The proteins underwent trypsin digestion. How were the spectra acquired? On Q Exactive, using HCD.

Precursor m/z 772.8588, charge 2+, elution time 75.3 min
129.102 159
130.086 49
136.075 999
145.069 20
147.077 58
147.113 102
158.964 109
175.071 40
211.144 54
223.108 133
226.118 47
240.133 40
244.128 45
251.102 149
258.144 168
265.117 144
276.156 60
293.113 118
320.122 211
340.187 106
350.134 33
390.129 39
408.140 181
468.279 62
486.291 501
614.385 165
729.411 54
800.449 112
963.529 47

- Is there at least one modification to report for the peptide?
  No modifications to list.

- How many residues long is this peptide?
  Length: 13 residues.

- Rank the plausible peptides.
  SSYEDYADKPLEK - 99%

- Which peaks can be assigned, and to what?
  m/z 136.08: immonium Y
m/z 486.29: y4+
m/z 320.12: b3-H2O+
m/z 408.14: YED internal
m/z 258.14: y2-H2O+
m/z 614.39: y5+
m/z 129.10: y1-H2O+
m/z 251.10: SY internal
m/z 265.12: YE-CO internal
m/z 223.11: SY-CO internal
m/z 293.11: YE internal
m/z 800.45: y7+
m/z 340.19: PLE internal
m/z 147.11: y1+
m/z 468.28: y4-H2O+
m/z 276.16: y2+
m/z 147.08: a2+
m/z 729.41: y6+
m/z 211.14: PL internal
m/z 130.09: y1-NH3+
m/z 244.13: DK internal
m/z 175.07: b2+
m/z 390.13: YED-H2O internal
m/z 350.13: DYA internal

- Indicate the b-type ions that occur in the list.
  b2.